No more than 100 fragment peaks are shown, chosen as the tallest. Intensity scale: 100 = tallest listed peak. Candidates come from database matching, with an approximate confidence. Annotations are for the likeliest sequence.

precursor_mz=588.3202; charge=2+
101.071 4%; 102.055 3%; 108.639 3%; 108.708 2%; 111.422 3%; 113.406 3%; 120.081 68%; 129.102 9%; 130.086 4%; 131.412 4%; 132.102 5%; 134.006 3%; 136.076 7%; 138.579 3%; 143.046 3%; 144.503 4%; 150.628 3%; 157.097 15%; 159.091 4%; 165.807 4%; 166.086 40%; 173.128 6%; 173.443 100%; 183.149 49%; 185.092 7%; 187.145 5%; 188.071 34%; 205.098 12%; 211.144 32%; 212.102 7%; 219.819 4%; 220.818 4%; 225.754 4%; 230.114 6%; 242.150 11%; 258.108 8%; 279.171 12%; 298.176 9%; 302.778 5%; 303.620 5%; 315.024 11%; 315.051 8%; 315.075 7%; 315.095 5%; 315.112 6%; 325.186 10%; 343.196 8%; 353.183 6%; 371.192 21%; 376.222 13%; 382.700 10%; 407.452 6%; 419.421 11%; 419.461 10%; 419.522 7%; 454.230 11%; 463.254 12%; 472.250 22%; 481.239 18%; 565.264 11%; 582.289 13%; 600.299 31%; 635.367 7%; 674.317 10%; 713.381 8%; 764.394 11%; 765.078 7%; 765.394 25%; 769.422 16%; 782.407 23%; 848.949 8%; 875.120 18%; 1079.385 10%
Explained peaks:
- y1+, 166.086
- y2+, 279.171
- y3+, 376.222
- y4+, 463.254
- b2+, 258.108
- b3+, 371.192
- b5+, 600.299
- b6+, 713.381
- b3-H2O+, 353.183
- b4-H2O+, 481.239
- b5-H2O+, 582.289
- b7-H2O+, 782.407
- a1+, 101.071
- a2+, 230.114
- a3+, 343.196
- int ISP, 298.176
- imm. E, 102.055
- imm. F, 120.081
Likeliest peptide: QELQTISPLF (secure)
PTMs: none | Formula: C54H86N12O17 | Share of listed intensity explained: 33% | Backbone bonds with an ion: 7 of 9 | From protein: Argininosuccinate lyase (ASL, P04424) | Position in protein: 411-420 | Taxon: Homo sapiens

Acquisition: The sample was sourced from Homo sapiens. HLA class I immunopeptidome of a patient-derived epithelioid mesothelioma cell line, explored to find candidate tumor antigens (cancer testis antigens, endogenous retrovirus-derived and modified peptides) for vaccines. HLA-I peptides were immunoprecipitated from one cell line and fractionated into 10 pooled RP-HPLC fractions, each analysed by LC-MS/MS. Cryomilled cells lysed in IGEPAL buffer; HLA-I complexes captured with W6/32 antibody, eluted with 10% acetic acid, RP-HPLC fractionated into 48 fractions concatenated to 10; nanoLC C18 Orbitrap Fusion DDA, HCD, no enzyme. The spectra come from peptides that were not subjected to protease digestion. What were the spectra measured on? Orbitrap Fusion.